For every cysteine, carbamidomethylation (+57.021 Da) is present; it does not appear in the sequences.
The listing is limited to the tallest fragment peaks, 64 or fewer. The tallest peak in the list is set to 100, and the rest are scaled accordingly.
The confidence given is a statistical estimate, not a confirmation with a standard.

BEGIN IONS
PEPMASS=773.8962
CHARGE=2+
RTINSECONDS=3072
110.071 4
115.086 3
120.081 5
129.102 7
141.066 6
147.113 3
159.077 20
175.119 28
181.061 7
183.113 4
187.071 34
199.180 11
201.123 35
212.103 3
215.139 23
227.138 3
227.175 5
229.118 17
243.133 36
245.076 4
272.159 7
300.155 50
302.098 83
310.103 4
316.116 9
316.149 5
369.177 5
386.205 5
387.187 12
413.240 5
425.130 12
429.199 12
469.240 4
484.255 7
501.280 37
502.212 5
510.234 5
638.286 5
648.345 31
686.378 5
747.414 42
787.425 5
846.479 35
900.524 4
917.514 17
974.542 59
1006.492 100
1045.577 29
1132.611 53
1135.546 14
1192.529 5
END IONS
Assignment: GEDISAGAVVFPAGTR
Match probability: 99%
Formula: C67H107N19O23
Cleavages seen: 11 of 15
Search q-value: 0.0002
Neutral mass: 1545.778 Da
Fragment ions: 120.081: immonium F; 159.077: a2; 175.119: y1; 183.113: internal IS-H2O; 187.071: b2; 201.123: internal IS; 229.118: internal DI; 245.076: internal ED; 272.159: internal ISA; 302.098: b3; 316.149: internal DIS; 387.187: internal DISA; 484.255: y5-NH3; 501.280: y5; 502.212: b5; 648.345: y6; 747.414: y7; 846.479: y8; 917.514: y9; 974.542: y10; 1045.577: y11; 1132.611: y12

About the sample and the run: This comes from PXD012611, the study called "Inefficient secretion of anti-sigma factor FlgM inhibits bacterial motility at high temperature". The specimen is from Escherichia coli. The sample: run type: fraction series; material: cells; pool: peptides of all growth temperatures (37°C and 42°C); extract: high pH reversed-phase peptide fraction. Proteins were digested with trypsin. MS/MS acquired on Q Exactive.